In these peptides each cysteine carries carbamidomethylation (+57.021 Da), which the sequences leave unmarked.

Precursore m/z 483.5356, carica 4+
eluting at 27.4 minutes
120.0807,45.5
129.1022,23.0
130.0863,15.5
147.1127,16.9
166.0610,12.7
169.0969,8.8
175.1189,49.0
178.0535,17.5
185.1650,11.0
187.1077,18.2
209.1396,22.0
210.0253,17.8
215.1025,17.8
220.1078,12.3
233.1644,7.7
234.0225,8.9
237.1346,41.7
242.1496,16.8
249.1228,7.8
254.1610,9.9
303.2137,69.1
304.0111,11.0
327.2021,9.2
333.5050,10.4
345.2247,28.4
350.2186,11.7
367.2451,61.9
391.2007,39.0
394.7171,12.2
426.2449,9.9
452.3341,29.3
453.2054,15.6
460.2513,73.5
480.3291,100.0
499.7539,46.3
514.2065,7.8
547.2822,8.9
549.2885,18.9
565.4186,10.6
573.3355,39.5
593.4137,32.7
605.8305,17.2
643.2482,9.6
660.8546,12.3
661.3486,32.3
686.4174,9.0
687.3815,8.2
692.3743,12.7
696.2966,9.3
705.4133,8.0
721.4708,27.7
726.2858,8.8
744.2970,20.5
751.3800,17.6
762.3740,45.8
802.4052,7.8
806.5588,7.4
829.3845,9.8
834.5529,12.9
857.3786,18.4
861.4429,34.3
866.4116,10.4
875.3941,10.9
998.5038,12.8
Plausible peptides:
1. RPLILQLVHVSQEDKR, probability 99%
PTMs: none
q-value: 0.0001
From protein: Dynamin-1-like protein (DNM1L, O00429)
Precursor neutral mass: 1930.113 Da
Assigned peaks: int(VS-H2O) at 169.0969; y1 at 175.1189; int(VS) at 187.1077; b2-NH3 at 237.1346; int(LQ) at 242.1496; b2 at 254.1610; y2 at 303.2137; y8³⁺ at 333.5050; b3-NH3 at 350.2186; b3 at 367.2451; a4 at 452.3341; b4 at 480.3291; y8²⁺ at 499.7539; y4 at 547.2822; y9²⁺ at 549.2885; a5 at 565.4186; b5 at 593.4137; y10²⁺ at 605.8305; y11-H2O²⁺ at 660.8546; y11-NH3²⁺ at 661.3486; b6 at 721.4708; y6 at 762.3740; a7 at 806.5588; b7 at 834.5529; y7 at 861.4429; y8 at 998.5038
Apparently also in the isolation window: EMDRETLIDVAR/3 at m/z 483.25, with y3 at 345.2247; y4 at 460.2513; y5 at 573.3355; y6 at 686.4174; b7 at 875.3941

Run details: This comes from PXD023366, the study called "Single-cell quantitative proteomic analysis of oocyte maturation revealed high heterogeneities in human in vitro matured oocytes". Source species: Homo sapiens. Recorded for this sample: material: oocyte (single cell); time: germinal vesicle stage; treatment: none (immature). Protease: trypsin. The peptide ions were fragmented by HCD; the mass spectrometer was Q Exactive HF.